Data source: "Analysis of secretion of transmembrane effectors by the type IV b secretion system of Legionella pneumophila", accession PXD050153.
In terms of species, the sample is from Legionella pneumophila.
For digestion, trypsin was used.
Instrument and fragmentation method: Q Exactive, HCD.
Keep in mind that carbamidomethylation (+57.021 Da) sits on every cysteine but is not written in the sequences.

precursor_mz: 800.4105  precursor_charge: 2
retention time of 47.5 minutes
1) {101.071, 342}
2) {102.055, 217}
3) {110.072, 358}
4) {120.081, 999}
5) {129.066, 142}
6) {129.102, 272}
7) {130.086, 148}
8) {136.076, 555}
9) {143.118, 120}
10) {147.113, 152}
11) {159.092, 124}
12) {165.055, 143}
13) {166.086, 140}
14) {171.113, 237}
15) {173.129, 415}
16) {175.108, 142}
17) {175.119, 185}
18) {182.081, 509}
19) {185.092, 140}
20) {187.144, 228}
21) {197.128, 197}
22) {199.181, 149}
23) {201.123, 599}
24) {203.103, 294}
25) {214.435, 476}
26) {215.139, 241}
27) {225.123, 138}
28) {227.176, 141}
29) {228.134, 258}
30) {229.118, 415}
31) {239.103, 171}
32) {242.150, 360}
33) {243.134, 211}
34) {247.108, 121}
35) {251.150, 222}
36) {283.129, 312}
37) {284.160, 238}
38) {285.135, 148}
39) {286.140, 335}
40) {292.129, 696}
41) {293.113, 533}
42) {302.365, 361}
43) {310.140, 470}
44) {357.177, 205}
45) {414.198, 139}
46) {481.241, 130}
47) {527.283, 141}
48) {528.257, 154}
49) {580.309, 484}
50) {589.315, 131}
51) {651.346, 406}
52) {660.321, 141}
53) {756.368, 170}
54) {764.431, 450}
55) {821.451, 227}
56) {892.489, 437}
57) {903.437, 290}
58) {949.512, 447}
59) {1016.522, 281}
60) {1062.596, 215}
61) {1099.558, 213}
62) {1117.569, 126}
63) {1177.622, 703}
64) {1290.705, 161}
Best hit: IHNYIDFITVTTY (confidence 99%)
Modifications: none
Intensity explained: 23%
Bonds covered: 8 of 12
Neutral mass: 1598.806 Da
Residues the ladder does not order: I1-H2, N3-Y4, I5-D6, V10-T11
Annotated peaks: 110.072 -> imm(H) | 120.081 -> imm(F) | 136.076 -> imm(Y) | 182.081 -> y1 | 251.150 -> b2 | 283.129 -> y2 | 528.257 -> b4 | 756.368 -> b6 | 903.437 -> b7 | 1016.522 -> b8 | 1099.558 -> b9-H2O | 1117.569 -> b9